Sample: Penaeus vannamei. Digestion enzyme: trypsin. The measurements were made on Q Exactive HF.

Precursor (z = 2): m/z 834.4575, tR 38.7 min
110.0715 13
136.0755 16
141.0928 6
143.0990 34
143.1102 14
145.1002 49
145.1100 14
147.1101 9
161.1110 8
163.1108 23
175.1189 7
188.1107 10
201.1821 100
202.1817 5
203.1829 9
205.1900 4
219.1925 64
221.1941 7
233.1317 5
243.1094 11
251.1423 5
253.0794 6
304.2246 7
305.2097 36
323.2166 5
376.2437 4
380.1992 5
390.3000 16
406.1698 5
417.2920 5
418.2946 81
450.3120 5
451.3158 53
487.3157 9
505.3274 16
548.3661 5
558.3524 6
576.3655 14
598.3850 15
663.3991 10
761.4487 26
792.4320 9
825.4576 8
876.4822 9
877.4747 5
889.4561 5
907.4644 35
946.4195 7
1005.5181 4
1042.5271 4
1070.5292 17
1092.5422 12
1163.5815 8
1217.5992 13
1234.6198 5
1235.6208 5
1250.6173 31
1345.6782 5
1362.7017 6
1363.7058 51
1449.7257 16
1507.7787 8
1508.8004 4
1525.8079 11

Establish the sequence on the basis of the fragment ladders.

Precursor m/z 834.4575, charge 2+, neutral mass 1666.900 Da.

The y series is read from the C-terminus and starts from water plus a proton (19.018):
y1 451.3158: +432.2980 = K(+304.21)
y2 598.3850: +147.0692 = F
y3 761.4487: +163.0637 = Y
y4 876.4822: +115.0335 = D
y5 1005.5181: +129.0359 = E
y6 1092.5422: +87.0241 = S
y7 1163.5815: +71.0393 = A
y8 1250.6173: +87.0358 = S
From the last y ion up to MH+: 417.29 = L/I with the terminal +304.21

b ions: N-terminus first, starting mass one proton (1.007):
b1 418.2946: +417.2873 = L/I with the terminal +304.21
b2 505.3274: +87.0328 = S
b3 576.3655: +71.0381 = A
b4 663.3991: +87.0336 = S
b5 792.4320: +129.0329 = E
b6 907.4644: +115.0324 = D
b7 1070.5292: +163.0648 = Y
b8 1217.5992: +147.0700 = F
Last b ion to whole peptide (MH+, less water): 432.30 = K(+304.21)

The sequence assigned to this spectrum is [+304.2054]-ISASEDYFK[+304.2054], and its computed mass is 1666.903 Da. The mass differences alone cannot distinguish L from I.

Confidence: 99%
Assigned peaks: y1+ 451.3158; y2+ 598.3850; y3+ 761.4487; y4+ 876.4822; y5+ 1005.5181; y6+ 1092.5422; y7+ 1163.5815; y8+ 1250.6173; b1+ 418.2946; b2+ 505.3274; b3+ 576.3655; b4+ 663.3991; b5+ 792.4320; b6+ 907.4644; b7+ 1070.5292; b8+ 1217.5992; b2-H2O+ 487.3157; b3-H2O+ 558.3524; b6-H2O+ 889.4561; a1+ 390.3000; a3+ 548.3661; a7+ 1042.5271; precursor-H2O++ 825.4576; immonium Y 136.0755; cleaved tag 305.2097